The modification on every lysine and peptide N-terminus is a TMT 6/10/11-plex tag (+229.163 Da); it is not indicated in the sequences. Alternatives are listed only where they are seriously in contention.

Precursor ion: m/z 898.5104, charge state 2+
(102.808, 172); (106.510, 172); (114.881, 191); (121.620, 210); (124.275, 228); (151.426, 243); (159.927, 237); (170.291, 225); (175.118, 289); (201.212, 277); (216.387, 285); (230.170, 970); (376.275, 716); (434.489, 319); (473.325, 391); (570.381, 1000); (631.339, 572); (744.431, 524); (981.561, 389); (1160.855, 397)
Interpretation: GSWALAPAENPPK
Estimated confidence: 99%
Also possible: n/a
PTMs: only the fixed ones; Precursor mass error: +1.6 ppm; Intensity explained: 58%; Cleavages seen: 6 of 12; Stretches of unproven order: G1-A4, P7-N10
Identified fragments:
y1	376.275
y2	473.325
y3	570.381
y7	981.561
b4	631.339
b5	744.431
whole tag	230.170

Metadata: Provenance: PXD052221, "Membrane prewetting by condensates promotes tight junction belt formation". Sample: Canis lupus familiaris. Sample conditions: strain: MDCK-II. Cleavage enzyme: trypsin. Spectrometer: Orbitrap Fusion Lumos.